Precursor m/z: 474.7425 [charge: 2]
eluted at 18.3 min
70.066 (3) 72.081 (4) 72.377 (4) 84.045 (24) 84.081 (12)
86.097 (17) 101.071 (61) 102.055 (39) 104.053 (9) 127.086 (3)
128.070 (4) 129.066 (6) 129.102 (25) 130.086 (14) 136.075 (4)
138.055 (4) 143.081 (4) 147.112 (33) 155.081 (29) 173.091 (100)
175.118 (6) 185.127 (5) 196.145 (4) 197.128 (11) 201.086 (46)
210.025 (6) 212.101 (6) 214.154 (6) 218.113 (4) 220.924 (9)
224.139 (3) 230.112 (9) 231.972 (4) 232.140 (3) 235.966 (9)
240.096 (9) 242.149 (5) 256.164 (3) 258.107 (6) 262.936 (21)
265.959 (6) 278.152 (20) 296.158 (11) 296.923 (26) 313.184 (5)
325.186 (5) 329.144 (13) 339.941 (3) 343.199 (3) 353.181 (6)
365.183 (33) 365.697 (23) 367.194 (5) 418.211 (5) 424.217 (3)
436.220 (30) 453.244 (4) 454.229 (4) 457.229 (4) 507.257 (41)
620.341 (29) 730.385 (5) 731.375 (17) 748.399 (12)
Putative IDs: {"AEQLAASMK": "high, 99%"}
Molecular formula: C39H69N11O14S
Calculated mass: 947.4746 Da
Protein match: DUF4398 domain-containing protein (NITMOv2_0279, A0A0K2G6Y9)
Species: Nitrospira moscoviensis
Order not shown by the fragments: A1-E2
Peak labels: 84.045 (E-H2O immonium), 84.081 (K-NH3 immonium), 86.097 (L/I immonium), 101.071 (Q immonium), 102.055 (E immonium), 104.053 (M immonium), 129.102 (y1-H2O), 130.086 (y1-NH3), 143.081 (int(AA)), 147.112 (y1), 173.091 (a2), 185.127 (int(LA)), 201.086 (b2), 212.101 (int(AAS-H2O)), 214.154 (int(QL-CO)), 230.112 (int(AAS)), 240.096 (int(EQ-H2O)), 242.149 (int(QL)), 256.164 (int(LAA)), 258.107 (int(EQ)), 278.152 (y2), 313.184 (int(QLA)), 329.144 (b3), 365.183 (y3), 365.697 (y7-H2O++), 418.211 (y4-H2O), 424.217 (b4-H2O), 436.220 (y4), 507.257 (y5), 620.341 (y6), 730.385 (y7-H2O), 731.375 (y7-NH3), 748.399 (y7)

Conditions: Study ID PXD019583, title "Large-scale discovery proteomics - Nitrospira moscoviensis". The sample was prepared from Nitrospira moscoviensis. Recorded for this sample: run type: fraction series; strain: M-1; genome: NZ_CP011801.1; material: cells; medium: NOB mineral salts medium with nitrite; setting: membrane bioreactor, steady state; extract: soluble protein fraction, high pH reversed-phase fractionated; fraction: high pH fraction 2. The protein sample was treated with trypsin for digestion. MS instrument: Q Exactive.